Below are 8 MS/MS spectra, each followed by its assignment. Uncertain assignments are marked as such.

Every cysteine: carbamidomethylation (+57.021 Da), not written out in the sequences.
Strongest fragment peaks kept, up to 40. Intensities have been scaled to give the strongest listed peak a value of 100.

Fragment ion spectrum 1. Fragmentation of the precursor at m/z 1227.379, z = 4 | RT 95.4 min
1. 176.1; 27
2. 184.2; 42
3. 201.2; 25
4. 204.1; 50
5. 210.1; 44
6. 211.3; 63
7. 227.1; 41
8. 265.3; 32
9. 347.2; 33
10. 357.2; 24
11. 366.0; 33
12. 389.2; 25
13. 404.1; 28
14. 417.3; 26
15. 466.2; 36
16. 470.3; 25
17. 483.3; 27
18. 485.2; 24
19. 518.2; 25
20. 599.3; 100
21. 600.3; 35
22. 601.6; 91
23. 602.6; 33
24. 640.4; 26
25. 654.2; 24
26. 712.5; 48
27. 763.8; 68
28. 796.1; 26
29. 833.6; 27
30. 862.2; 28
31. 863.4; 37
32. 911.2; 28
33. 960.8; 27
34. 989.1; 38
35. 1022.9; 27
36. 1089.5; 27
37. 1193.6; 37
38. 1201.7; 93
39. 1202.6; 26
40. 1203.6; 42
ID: EAIRERYGLLPYWYSLFYHAHVASQPVMRPLWVEFPDELK [0.60]
Peak labels: [(201.2, "b2"), (389.2, "y3"), (470.3, "b4"), (599.3, "b5"), (600.3, "b5 isotope"), (601.6, "b10^2+ or y5"), (1201.7, "b10"), (1202.6, "b10 isotope"), (1203.6, "y29^3+")]

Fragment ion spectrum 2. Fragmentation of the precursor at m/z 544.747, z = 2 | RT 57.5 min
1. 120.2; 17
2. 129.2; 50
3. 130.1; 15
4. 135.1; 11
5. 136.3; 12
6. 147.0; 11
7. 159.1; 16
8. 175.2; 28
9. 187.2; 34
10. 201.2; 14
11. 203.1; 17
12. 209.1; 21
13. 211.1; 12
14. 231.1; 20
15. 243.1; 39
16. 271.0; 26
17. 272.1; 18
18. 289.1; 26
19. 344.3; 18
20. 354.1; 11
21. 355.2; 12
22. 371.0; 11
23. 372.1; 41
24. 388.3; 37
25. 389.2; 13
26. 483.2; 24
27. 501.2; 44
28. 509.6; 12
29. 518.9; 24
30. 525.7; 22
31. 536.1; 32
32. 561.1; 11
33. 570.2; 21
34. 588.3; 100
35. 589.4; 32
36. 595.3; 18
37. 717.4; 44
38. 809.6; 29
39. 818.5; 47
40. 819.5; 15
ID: QQDESAPADK [0.90]
Peak labels: [(129.2, "y1-18"), (147.0, "y1"), (344.3, "a3"), (354.1, "b3-18"), (355.2, "b3-17"), (372.1, "b3"), (483.2, "b4-18"), (501.2, "y5 or b4"), (536.1, "precursor-18^2+"), (570.2, "b5-18 or y6-18"), (588.3, "y6"), (589.4, "y6 isotope"), (717.4, "y7")]

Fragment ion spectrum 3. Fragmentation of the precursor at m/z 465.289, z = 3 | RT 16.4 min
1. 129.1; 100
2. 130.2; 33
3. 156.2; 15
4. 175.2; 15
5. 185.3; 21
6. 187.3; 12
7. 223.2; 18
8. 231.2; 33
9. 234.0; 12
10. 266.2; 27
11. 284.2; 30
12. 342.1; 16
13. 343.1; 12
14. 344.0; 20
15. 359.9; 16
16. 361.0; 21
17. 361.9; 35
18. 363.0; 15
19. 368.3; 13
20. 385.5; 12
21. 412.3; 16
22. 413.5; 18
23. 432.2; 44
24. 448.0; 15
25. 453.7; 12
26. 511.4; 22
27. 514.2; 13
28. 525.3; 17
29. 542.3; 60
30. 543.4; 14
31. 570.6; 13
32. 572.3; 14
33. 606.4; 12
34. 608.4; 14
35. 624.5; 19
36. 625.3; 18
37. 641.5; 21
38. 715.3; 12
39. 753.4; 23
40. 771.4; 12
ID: QELPVRLANILK [0.50]
Peak labels: [(129.1, "y1-18"), (187.3, "y3^2+"), (342.1, "y9^3+"), (361.9, "b6^2+"), (511.4, "b9^2+"), (624.5, "b11^2+ or y11-18^2+")]

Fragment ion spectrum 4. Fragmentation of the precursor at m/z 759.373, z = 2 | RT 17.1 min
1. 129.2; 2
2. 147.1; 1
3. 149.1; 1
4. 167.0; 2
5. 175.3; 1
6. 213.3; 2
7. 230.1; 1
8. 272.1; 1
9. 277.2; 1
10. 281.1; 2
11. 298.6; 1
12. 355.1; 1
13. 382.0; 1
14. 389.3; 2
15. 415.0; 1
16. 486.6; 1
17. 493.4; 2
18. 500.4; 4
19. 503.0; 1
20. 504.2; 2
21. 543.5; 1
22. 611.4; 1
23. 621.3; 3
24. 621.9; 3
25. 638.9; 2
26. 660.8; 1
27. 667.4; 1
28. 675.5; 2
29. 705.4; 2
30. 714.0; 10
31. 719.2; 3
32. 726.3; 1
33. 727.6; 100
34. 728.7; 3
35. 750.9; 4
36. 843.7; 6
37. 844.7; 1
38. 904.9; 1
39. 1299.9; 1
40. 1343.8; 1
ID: M[Oxidation]ELERPGGNEITR [0.85]
Peak labels: [(175.3, "y1"), (389.3, "y3"), (843.7, "y8"), (844.7, "y8 isotope"), (1343.8, "b12")]

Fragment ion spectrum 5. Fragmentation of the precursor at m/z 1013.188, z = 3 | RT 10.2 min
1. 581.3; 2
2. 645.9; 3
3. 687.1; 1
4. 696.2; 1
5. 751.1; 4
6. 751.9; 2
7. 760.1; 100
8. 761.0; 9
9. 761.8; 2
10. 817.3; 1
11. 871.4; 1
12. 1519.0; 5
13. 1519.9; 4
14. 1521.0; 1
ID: LPVHHFCVEKGTINYLCKFLGVYDK [0.60]
Peak labels: [(581.3, "y5"), (751.1, "b13-18^2+"), (760.1, "b13^2+"), (1519.0, "b13")]

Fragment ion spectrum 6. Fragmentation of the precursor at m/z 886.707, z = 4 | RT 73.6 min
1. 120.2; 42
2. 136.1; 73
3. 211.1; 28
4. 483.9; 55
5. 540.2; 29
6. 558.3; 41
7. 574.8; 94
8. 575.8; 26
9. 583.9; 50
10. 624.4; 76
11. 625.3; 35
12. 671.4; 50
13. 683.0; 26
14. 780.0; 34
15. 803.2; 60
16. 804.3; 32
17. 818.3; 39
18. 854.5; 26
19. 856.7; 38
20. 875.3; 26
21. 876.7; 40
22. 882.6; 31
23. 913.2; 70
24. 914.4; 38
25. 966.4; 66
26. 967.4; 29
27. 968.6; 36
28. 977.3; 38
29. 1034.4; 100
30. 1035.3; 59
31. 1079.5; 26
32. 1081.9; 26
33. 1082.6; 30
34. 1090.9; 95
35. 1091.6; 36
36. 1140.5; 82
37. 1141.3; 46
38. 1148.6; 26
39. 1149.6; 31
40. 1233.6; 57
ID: QQARM[Oxidation]TASAASELILSKEQLYEM[Oxidation]FQNILGIK [0.60]
Peak labels: [(120.2, "imm(F)"), (136.1, "imm(Y)"), (540.2, "y9^2+"), (624.4, "y15^3+"), (803.2, "b7"), (804.3, "b7 isotope"), (882.6, "precursor-18^4+"), (966.4, "b18^2+"), (1079.5, "y9"), (1148.6, "y19^2+"), (1233.6, "b22^2+")]

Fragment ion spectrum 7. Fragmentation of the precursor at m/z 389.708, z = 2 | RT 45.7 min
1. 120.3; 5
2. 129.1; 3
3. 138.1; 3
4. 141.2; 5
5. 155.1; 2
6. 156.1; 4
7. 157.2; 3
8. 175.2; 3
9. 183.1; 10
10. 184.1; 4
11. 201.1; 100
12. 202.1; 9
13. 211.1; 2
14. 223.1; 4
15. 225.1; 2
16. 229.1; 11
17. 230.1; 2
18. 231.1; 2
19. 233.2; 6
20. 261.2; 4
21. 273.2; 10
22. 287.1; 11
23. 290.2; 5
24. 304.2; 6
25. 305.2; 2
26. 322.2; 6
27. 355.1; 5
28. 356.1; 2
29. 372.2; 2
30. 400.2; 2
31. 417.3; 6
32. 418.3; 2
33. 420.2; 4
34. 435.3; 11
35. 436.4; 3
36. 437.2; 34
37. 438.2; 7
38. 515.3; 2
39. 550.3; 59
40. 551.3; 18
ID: unidentified

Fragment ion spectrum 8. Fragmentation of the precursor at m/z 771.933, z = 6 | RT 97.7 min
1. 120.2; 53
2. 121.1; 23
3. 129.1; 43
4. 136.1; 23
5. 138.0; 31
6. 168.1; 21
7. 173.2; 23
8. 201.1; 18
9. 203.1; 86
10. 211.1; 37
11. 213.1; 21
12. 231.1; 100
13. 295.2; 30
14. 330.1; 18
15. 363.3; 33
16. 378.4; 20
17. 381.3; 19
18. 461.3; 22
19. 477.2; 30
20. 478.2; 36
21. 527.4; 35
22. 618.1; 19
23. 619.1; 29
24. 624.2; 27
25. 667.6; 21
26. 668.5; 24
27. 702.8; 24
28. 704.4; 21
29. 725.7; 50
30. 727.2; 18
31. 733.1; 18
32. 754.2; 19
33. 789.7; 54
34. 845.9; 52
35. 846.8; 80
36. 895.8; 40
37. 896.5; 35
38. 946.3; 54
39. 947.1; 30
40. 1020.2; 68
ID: none found

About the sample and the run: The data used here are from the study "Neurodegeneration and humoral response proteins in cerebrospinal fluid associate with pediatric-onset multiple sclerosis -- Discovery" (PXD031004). Material from Homo sapiens was analysed. Enzyme used for proteolysis: trypsin. Note that the instrument was Orbitrap Fusion. Fragments were measured at unit resolution, so match them within 0.5 m/z.